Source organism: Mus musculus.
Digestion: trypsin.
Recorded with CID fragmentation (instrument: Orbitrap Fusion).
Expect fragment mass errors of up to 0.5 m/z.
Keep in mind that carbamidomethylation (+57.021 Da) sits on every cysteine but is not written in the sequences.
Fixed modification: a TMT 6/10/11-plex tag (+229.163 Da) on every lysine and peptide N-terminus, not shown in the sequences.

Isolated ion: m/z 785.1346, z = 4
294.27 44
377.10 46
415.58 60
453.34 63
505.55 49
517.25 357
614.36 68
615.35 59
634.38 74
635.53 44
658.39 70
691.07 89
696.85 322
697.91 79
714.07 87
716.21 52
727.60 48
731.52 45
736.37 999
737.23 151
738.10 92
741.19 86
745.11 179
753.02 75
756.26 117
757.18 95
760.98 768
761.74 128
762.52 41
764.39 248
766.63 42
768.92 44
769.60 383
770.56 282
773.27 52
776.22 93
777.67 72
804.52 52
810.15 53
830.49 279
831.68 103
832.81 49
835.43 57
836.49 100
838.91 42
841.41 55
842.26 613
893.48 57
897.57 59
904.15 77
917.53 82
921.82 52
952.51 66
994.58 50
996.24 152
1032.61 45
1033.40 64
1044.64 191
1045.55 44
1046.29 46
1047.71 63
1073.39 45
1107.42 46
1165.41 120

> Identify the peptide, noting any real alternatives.
1. M(ox)AS(ph)PPPSGPPSAAHTPFHQSPVEEK	secure

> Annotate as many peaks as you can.
y3: 634.38
y5: 830.49
y6: 917.53
y10^2+: 714.07
y14^2+: 904.15
y16^2+: 996.24
y17^2+: 1044.64
y17^3+: 696.85
y19^3+: 745.11
y20^2+: 1165.41
y22^3+: 842.26
b1: 377.10
b19^3+: 741.19
b3-H3PO4: 517.25
b4-H3PO4: 614.36
b8-H3PO4: 952.51
y11^2+ or b20-H2O^3+: 764.39
p-H3PO4^4+: 760.98
y5 isotope: 831.68

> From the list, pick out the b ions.
b1 and b19.

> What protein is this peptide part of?
Microtubule-associated protein 1A (Map1a, Q9QYR6), residues 989 to 1013.

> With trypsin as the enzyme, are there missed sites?
Missed cleavages: none.

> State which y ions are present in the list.
y3, y5, y6, y10, y14, y16, y17, y19, y20 and y22.